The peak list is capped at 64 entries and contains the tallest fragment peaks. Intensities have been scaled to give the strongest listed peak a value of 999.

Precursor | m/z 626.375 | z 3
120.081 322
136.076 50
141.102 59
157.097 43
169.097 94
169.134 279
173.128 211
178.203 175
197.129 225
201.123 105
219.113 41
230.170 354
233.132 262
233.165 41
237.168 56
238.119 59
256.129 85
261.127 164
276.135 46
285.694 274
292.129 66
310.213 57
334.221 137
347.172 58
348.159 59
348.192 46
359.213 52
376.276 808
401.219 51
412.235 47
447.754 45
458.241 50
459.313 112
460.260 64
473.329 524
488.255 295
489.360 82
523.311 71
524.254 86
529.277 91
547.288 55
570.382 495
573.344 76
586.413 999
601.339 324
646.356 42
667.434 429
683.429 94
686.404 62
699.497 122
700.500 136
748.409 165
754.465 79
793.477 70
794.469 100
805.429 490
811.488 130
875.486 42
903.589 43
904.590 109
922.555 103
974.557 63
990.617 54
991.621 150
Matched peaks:
- y1, 376.28
- y2, 473.33
- y3, 570.38
- y4, 667.43
- whole tag, 230.17
- imm F, 120.08
- y3^2+, 285.69
- a2, 173.13
- y4^2+, 334.22
- b2, 201.12
- y7, 922.56
- b6-H2O, 529.28
- internal PAS, 256.13
- y5, 754.47
- internal PAS-H2O, 238.12
- internal FAGA, 347.17
- internal PVL, 310.21
- y2^2+, 237.17
- b6, 547.29
- b4-H2O, 401.22
- b5-H2O, 458.24
- internal FAG, 276.14
- b3, 348.19
- b7, 646.36
Proposed peptide: TVFAGAVPVLPASPPPK[TMT6plex] (near certain, 99%)
Modified residues: a TMT 6/10/11-plex tag on K17
Theoretical neutral mass: 1876.1025 Da
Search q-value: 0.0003
Protein's organism: Mus musculus
Order not fixed by the main ion series: T1-V2, A4-A6, P8-L10, P11-A12

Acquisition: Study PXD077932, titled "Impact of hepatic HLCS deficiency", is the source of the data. The sample was prepared from Mus musculus. Conditions of this sample: run type: fraction series; material: liver; genotype: Hlcs floxed; time: 24 h fasted; tmt mix: eGFP-injected control and iCre-injected Hlcs liver knockout; fraction: 6. Proteolysis: trypsin. The instrument in this experiment was Orbitrap Fusion Lumos; ions were fragmented by HCD.